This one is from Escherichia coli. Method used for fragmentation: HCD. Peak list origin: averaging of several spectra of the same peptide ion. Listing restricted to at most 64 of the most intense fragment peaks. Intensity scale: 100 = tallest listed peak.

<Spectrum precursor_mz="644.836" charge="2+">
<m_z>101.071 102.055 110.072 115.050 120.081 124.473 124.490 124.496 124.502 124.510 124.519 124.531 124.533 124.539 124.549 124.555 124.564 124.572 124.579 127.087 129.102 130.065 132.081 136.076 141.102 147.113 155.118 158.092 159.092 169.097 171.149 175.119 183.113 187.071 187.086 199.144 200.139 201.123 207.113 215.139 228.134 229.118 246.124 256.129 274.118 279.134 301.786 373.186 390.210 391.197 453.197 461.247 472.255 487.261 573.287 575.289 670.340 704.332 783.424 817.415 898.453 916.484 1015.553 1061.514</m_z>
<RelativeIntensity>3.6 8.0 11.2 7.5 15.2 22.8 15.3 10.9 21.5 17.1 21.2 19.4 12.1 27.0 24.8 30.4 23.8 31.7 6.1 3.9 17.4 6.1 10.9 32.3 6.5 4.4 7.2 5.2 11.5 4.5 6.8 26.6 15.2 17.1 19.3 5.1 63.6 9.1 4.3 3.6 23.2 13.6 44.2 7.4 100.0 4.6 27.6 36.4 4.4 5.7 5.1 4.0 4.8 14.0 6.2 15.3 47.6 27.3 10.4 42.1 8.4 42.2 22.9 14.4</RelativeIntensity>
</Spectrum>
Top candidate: SWVVIENASQR [0.99]
Mods: none
Cleavages seen: 8 of 10
Species: Escherichia coli
Residues whose order the peaks leave open: S1-W2, S9-Q10
Explained peaks: 274.118 = b2 | 246.124 = a2 | 916.484 = y8 | 817.415 = y7 | 373.186 = b3 | 704.332 = y6 | 175.119 = y1 | 1015.553 = y9 | 575.289 = y5 | 159.092 = W immonium | 102.055 = E immonium | 158.092 = y1-NH3 | 472.255 = b4 | 390.210 = y3 | 461.247 = y4 | 101.071 = Q immonium